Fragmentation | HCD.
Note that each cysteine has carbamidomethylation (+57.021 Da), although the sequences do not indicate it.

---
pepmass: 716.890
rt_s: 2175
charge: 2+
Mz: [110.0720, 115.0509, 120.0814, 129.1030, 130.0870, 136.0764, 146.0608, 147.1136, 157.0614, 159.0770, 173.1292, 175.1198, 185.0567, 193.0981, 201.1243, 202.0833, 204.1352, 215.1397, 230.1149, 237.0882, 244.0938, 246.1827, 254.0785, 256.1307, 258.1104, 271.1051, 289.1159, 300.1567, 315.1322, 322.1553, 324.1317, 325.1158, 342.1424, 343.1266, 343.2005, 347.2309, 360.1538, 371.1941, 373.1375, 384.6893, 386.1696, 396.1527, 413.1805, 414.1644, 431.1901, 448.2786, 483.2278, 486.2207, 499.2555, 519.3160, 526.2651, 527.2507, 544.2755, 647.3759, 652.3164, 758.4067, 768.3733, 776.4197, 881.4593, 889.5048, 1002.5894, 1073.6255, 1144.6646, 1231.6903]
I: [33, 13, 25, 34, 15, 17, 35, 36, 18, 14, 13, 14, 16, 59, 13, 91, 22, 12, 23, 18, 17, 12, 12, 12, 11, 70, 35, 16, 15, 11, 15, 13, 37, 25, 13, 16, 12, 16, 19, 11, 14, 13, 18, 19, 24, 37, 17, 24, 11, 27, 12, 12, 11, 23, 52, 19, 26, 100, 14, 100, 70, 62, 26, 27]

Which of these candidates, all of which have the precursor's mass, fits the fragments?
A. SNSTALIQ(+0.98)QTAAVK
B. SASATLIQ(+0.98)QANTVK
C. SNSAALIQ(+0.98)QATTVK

Option C.

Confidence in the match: secure, 98%
Matched peaks: {"147.1136": "y1", "246.1827": "y2", "347.2309": "y3", "448.2786": "y4", "519.3160": "y5", "647.3759": "y6", "776.4197": "y7", "889.5048": "y8", "1002.5894": "y9", "1073.6255": "y10", "1144.6646": "y11", "1231.6903": "y12", "202.0833": "b2", "289.1159": "b3", "360.1538": "b4", "431.1901": "b5", "544.2755": "b6", "129.1030": "y1-H2O", "130.0870": "y1-NH3", "758.4067": "y7-H2O", "185.0567": "b2-NH3", "271.1051": "b3-H2O", "342.1424": "b4-H2O", "343.1266": "b4-NH3", "413.1805": "b5-H2O", "414.1644": "b5-NH3", "526.2651": "b6-H2O", "527.2507": "b6-NH3", "159.0770": "internal SA", "173.1292": "internal TV-CO", "201.1243": "internal TV", "230.1149": "internal SAA", "258.1104": "internal Q(+0.98)Q", "343.2005": "internal SAAL", "371.1941": "internal IQ(+0.98)Q"}